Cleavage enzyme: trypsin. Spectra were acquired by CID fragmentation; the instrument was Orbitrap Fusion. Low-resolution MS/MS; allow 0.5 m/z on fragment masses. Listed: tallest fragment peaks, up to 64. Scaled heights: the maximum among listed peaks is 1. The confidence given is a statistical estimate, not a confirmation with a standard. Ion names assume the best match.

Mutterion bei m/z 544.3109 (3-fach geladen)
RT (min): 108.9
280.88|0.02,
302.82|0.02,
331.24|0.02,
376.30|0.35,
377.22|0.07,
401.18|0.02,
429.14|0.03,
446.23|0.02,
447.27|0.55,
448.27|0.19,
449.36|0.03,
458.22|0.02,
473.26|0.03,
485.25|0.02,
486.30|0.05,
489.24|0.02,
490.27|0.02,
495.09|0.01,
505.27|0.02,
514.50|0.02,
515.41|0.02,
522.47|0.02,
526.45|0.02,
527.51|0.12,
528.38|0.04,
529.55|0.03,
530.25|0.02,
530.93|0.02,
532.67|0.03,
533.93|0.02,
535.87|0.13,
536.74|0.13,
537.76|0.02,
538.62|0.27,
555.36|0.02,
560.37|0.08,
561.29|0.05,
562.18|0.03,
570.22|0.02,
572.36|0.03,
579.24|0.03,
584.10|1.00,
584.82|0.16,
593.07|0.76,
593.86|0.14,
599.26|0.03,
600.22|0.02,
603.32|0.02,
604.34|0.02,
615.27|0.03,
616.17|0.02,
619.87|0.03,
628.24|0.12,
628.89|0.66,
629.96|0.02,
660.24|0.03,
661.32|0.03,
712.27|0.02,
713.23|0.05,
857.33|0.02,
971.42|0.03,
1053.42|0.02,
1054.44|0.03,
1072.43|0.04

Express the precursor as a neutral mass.
Taking the proton mass 1.00728 off the m/z and then multiplying by 3 gives 1629.911 Da.

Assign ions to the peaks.
376.30 y1
377.22 y1+i
447.27 y2
448.27 y2+i
527.51 b9-H2O(2+)
536.74 b9(2+)
538.62 parent-H2O(3+)
560.37 y3
584.10 b10-H2O(2+)
593.07 b10(2+)
615.27 b5
628.24 b11(2+)
661.32 y4
857.33 b7

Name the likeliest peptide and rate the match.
{"RDIDDLELTLAK(+229.16)": "95%"}

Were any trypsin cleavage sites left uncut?
1 (after R1).

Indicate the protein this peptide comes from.
Myosin-7 (MYH7, P12883), residues 952 to 963.

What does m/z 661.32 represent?
Peak m/z 661.32 -> y4: the last 4 residues (TLAK), charge 1+.

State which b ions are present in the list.
b5, b7, b9, b10 and b11.